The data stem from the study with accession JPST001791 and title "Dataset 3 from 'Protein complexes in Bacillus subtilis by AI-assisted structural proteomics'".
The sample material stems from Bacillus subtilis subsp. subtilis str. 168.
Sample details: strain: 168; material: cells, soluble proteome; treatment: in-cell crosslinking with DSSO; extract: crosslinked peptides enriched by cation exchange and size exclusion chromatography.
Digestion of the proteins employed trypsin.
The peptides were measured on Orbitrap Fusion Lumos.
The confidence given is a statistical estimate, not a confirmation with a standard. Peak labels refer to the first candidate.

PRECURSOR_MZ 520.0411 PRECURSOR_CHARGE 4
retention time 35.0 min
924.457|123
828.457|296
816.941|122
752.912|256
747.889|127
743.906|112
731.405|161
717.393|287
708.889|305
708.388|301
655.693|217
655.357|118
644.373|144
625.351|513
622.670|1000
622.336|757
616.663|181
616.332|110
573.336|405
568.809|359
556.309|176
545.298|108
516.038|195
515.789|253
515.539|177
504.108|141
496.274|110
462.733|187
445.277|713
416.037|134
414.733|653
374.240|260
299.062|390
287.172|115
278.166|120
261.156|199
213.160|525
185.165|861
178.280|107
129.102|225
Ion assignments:
261.156	y2
374.240	y3
445.277	y4
573.336	y5
287.172	y5++
644.373	y6
731.405	y7
828.457	y8
414.733	y8++
747.889	y14++
622.336	y17+++
655.357	y18+++
213.160	b2
568.809	b10++
625.351	b11++
717.393	b13++
752.912	b14++
816.941	b15++
129.102	y1-H2O
556.309	y5-NH3
708.388	b13-H2O++
743.906	b14-H2O++
185.165	a2
515.539	precursor-H2O++++
515.789	precursor-NH3++++
516.038	precursor-NH3++++ isotope
622.670	y17+++ isotope
655.693	y18+++ isotope
708.889	b13-H2O++ isotope
Leading candidate: LVIEKPFGHDLPSAQALNK (almost certain)
Mods: none
Intensity explained: 85%
Bond coverage: 11 of 18
Protein match: Glucose-6-phosphate 1-dehydrogenase (zwf, P54547)
Residues whose order the peaks leave open: I3-K5, P6-D10, N18-K19